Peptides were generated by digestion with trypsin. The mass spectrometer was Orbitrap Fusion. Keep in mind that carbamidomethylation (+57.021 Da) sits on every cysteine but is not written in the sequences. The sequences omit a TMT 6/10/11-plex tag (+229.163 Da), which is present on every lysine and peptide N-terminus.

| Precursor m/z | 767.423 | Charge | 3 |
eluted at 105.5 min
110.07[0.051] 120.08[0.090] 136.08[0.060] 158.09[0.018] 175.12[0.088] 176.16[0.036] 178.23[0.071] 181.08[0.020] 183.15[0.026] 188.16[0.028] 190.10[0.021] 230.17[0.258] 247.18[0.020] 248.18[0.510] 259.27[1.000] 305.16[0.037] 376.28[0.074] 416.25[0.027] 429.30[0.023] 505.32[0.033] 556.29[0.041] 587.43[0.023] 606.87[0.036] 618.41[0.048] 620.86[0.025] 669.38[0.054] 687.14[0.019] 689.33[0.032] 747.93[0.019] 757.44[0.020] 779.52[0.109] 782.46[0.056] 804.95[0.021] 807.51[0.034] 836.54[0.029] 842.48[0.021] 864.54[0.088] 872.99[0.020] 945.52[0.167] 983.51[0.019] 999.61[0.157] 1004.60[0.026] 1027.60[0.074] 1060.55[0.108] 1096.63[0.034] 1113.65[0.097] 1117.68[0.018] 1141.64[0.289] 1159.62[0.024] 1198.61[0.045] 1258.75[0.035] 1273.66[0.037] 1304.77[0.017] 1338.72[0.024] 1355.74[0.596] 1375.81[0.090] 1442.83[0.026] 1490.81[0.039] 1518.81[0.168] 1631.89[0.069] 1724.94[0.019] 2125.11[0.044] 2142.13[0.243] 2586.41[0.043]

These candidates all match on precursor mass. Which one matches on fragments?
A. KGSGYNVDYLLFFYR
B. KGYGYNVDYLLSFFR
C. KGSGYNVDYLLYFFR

The peptide is KGYGYNVDYLLSFFR (B).

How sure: 99%
Interpreted peaks: y1 (175.12) | y4 (556.29) | y5 (669.38) | y6 (782.46) | y7 (945.52) | y8 (1060.55) | y9 (1159.62) | y10 (1273.66) | b1 (587.43) | b3 (807.51) | b4 (864.54) | b5 (1027.60) | b6 (1141.64) | b7²⁺ (620.86) | b8 (1355.74) | b9 (1518.81) | b10 (1631.89) | b11²⁺ (872.99) | y1-NH3 (158.09) | y2-NH3 (305.16) | b8-NH3 (1338.72) | a3 (779.52) | a4 (836.54) | a5 (999.61) | a6 (1113.65) | a9 (1490.81) | immonium F (120.08) | immonium Y (136.08) | cleaved tag (230.17)